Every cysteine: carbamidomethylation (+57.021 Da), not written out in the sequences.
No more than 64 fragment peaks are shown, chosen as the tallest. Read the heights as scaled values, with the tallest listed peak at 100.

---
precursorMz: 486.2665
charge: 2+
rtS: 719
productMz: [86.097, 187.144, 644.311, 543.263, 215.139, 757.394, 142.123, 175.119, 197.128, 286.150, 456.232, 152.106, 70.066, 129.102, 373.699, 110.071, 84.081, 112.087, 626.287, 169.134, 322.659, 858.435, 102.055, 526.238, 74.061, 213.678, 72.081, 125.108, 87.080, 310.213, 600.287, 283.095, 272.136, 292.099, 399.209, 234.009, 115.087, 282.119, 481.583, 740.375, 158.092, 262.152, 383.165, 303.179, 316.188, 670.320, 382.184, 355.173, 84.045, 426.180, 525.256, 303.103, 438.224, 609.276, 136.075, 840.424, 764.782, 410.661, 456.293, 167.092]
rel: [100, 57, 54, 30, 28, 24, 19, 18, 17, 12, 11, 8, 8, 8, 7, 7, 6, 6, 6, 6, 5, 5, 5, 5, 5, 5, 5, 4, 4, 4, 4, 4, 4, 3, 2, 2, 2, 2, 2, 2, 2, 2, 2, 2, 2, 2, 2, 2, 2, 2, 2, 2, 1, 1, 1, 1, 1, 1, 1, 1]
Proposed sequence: LTITSGHSR
Confidence in the match: 0.99
Lower-ranked matches: none found
Modifications: none | Molecular formula: C40H70N14O14 | Calculated monoisotopic mass: 970.5196 Da | Share of listed intensity explained: 74% | Order not fixed by the main ion series: none
Annotation: 74.06 immonium T, 86.10 immonium L/I, 110.07 immonium H, 112.09 immonium R-NH3, 158.09 y1-NH3, 175.12 y1, 187.14 a2, 197.13 b2-H2O, 215.14 b2, 262.15 y2, 272.14 y5++, 282.12 int SGH, 310.21 b3-H2O, 316.19 int TIT, 322.66 y6++, 382.18 y3-NH3, 383.17 int TSGH, 399.21 y3, 438.22 y4-H2O, 456.23 y4, 525.26 y5-H2O, 526.24 y5-NH3, 543.26 y5, 644.31 y6, 740.38 y7-NH3, 757.39 y7, 840.42 y8-H2O, 858.44 y8

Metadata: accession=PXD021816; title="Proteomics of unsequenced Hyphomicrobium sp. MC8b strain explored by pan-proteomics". The sample originates from Hyphomicrobium sp. MC8b. Experimental condition: strain: MC8b; material: cells; medium: mineral minimal medium; time: exponential phase; genome: PRJEB40967. The enzyme used for digestion was trypsin. Measured on Q Exactive HF.